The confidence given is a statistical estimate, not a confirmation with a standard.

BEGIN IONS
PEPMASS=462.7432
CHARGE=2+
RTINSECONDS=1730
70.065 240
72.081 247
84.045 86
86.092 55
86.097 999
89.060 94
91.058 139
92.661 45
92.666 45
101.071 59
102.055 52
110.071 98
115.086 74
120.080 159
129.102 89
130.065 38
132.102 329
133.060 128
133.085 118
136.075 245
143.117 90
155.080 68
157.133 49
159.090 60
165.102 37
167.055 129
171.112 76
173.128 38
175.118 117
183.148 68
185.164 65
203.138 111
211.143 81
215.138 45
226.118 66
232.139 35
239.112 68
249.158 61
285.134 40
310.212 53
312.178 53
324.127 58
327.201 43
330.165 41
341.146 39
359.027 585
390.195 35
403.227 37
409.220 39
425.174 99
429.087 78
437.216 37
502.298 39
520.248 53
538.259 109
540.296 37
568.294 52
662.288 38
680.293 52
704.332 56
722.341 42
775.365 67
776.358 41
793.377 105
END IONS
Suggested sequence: IGEHTPSAL (confident)
Mods: none
Mass error: +0.6 ppm
Bonds covered: 5 of 8
Protein's organism: Homo sapiens
Neutral mass: 923.472 Da
Order not fixed by the main ion series: I1-G2, E3-H4, P6-S7
Peaks accounted for: 70.065 = immonium P; 84.045 = immonium E-H2O; 86.097 = immonium L/I; 102.055 = immonium E; 110.071 = immonium H; 132.102 = y1; 143.117 = a2; 171.112 = b2; 203.138 = y2; 324.127 = int. GEH; 409.220 = a4; 425.174 = int. GEHT; 437.216 = b4; 520.248 = b5-H2O; 538.259 = b5; 704.332 = b7-H2O; 722.341 = b7; 775.365 = b8-H2O; 793.377 = b8

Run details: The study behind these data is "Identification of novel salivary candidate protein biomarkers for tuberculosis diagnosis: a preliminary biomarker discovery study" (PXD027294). Organism(s): Homo sapiens. Saliva from people presenting with symptoms suggestive of tuberculosis was profiled by label-free shotgun proteomics to find candidate diagnostic protein biomarkers. Eleven confirmed TB cases were age-matched with eleven patients with other respiratory diseases, and pooled TB and non-TB samples were also run. Sample conditions: material: saliva. Enzyme used for proteolysis: trypsin. The instrument in this experiment was Q Exactive; ions were fragmented by HCD.